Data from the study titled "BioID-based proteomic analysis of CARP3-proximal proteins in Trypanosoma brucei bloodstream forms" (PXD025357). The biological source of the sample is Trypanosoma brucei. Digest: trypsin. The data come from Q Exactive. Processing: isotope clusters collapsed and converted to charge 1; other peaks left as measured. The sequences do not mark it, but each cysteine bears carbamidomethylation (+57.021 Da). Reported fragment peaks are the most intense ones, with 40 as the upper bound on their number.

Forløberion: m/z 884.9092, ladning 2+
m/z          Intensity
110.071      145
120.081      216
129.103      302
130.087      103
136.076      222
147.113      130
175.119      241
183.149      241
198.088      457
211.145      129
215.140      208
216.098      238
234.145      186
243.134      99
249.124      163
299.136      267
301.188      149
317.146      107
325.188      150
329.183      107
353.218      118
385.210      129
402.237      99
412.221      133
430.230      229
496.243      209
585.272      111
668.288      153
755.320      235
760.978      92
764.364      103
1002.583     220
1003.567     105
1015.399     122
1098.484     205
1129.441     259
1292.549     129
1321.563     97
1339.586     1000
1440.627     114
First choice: GSALTPINMESGN[Deamidated]FDSK
Confidence: confident, 98%
PTMs: deamidation on N13
Chemical formula: C74H117N19O29S
Calculated monoisotopic mass: 1767.7985 Da
Mass error: +3.0 ppm
Bonds covered: 10 of 16
Protein match: Phosphotransferase (Tb10.70.5820, Q38C42)
Species: Trypanosoma brucei
Precursor neutral mass: 1767.804 Da
Order not shown by the fragments: G1-A3, P6-I7, M9-E10, G12-N13, F14-D15
Ion assignments:
* 147.11 = y1 +K
* 234.15 = y2 +S
* 496.24 = y4 +FD
* 668.29 = y6 +GN[Deamidated]
* 755.32 = y7 +S
* 1015.40 = y9 +ME
* 1129.44 = y10 +N
* 1339.59 = y12 +PI
* 1440.63 = y13 +T
* 216.10 = b3 +GSA
* 329.18 = b4 +L
* 430.23 = b5 +T
* 129.10 = y1-H2O
* 130.09 = y1-NH3
* 1321.56 = y12-H2O
* 198.09 = b3-H2O
* 412.22 = b5-H2O
* 301.19 = a4
* 402.24 = a5
* 183.15 = internal PI-CO
* 211.15 = internal PI
* 215.14 = internal LT
* 325.19 = internal PIN
* 585.27 = internal PINME
* 120.08 = F immonium